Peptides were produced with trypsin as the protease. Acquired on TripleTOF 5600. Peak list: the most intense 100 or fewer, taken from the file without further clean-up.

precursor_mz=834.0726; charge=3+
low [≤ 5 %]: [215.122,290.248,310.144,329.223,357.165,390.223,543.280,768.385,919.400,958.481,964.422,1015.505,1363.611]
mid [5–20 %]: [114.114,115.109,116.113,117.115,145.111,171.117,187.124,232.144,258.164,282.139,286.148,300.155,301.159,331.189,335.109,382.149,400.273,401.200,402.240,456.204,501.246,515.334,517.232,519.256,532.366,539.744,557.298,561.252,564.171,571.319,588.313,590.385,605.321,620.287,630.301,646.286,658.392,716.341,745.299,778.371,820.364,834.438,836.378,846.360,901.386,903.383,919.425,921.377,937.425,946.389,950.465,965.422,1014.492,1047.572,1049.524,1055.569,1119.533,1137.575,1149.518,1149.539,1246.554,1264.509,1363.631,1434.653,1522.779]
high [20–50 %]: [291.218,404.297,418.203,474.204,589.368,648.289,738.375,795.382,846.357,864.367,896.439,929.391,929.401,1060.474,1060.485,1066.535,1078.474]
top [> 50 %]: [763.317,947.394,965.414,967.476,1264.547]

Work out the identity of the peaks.
291.218 -> y1 | 404.297 -> y2 | 532.366 -> y3 | 589.368 -> y4 | 738.375 -> y5 | 795.382 -> y6 | 896.439 -> y7 | 967.476 -> y8 | 1066.535 -> y9 | 1137.575 -> y10 | 232.144 -> b1 | 418.203 -> b3 | 519.256 -> b4 | 648.289 -> b5 | 763.317 -> b6 | 864.367 -> b7 | 965.422 -> b8 | 1149.539 -> b10 | 1264.547 -> b11 | 1363.631 -> b12 | 1434.653 -> b13 | 515.334 -> y3-NH3 | 258.164 -> y3-NH3(2+) | 778.371 -> y6-NH3 | 950.465 -> y8-NH3 | 1049.524 -> y9-NH3 | 501.246 -> b4-H2O | 745.299 -> b6-H2O | 846.360 -> b7-H2O | 947.394 -> b8-H2O | 1060.485 -> b9-H2O | 1246.554 -> b11-H2O | 300.155 -> internal-LAD | 401.200 -> internal-TLAD | 114.114 -> reporter | 115.109 -> reporter | 116.113 -> reporter | 117.115 -> reporter

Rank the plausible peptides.
1. [iTRAQ4plex]-SGETEDTTLADVAVATGC[Methylthio]GQIK[iTRAQ4plex] [0.99]

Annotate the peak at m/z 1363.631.
The ion observed at m/z 1363.631 is b12. It represents the first 12 residues (SGETEDTTLADV), charge 1+.